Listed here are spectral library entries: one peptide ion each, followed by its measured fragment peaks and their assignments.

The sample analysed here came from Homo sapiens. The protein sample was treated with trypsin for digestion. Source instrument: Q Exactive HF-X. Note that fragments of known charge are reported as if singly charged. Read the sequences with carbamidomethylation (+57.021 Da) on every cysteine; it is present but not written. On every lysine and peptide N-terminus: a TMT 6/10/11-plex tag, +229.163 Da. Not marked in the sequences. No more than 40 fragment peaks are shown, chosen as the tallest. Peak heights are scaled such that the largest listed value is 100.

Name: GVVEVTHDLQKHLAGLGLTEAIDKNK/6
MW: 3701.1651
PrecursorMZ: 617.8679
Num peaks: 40
102.055 16 E immonium
110.072 43 H immonium
157.134 9
203.103 9 int. TE-CO
230.171 75 whole tag
231.098 10 int. TE
248.182 12
376.277 32 y1
386.261 17 b2
442.324 9
485.329 17 b3
490.320 14 y2
600.394 14
614.374 39 b4
713.441 19 b5
814.491 17 b6
847.579 60 y3
918.566 10
962.607 74 y4
1066.576 51 b8
1075.691 58 y5
1146.728 81 y6
1179.659 11 b9
1257.762 12 y7-H2O
1275.772 37 y7
1307.720 11 b10
1376.819 38 y8
1664.979 78 b11
1774.043 71 a12
1802.038 100 b12
1852.106 31
1887.129 21 a13
1915.124 38 b13
1986.160 31 b14
2043.181 65 b15
2128.271 32 a16
2156.268 17 b16
2213.288 65 b17
2409.412 20 b19-H2O
2929.818 9
Certainty: 99%